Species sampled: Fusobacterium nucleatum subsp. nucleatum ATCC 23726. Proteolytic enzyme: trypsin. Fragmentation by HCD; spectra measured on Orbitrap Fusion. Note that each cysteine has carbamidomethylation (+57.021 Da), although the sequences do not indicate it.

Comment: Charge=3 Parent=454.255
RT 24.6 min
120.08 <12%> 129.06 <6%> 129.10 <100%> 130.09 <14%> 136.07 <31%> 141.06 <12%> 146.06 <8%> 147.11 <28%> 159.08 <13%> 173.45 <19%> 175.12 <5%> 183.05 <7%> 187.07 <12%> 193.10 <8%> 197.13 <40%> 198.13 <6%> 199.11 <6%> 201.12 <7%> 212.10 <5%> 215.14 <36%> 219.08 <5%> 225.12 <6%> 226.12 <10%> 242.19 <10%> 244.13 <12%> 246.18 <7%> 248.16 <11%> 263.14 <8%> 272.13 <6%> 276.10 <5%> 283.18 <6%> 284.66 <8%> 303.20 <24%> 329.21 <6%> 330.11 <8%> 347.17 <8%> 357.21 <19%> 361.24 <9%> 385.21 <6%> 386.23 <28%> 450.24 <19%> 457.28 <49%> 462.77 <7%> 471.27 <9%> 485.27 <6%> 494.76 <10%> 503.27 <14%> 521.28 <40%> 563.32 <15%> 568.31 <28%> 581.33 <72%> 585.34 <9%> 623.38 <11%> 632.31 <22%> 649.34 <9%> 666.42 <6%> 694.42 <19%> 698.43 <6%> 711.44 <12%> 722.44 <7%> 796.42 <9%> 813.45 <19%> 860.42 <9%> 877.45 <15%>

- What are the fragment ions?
  147.11 y1 +K | 246.18 y2 +V | 303.20 y3 +G | 450.24 y4 +M(ox) | 521.28 y5 +A | 649.34 y6 +Q | 877.45 y8 +DL | 503.27 y9++ +K | 129.10 y1-H2O | 130.09 y1-NH3 | 457.28 y5-CH4SO | 585.34 y6-CH4SO | 632.31 y6-NH3 | 813.45 y8-CH4SO | 860.42 y8-NH3 | 471.27 y9-CH4SO++ | 494.76 y9-NH3++ | 225.12 b2-H2O | 581.33 b5-H2O | 694.42 b6-H2O | 215.14 a2 | 276.10 int. AM(ox)G | 357.21 int. IKD

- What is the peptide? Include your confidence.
    ELIKDLQAM(ox)GVK | 99%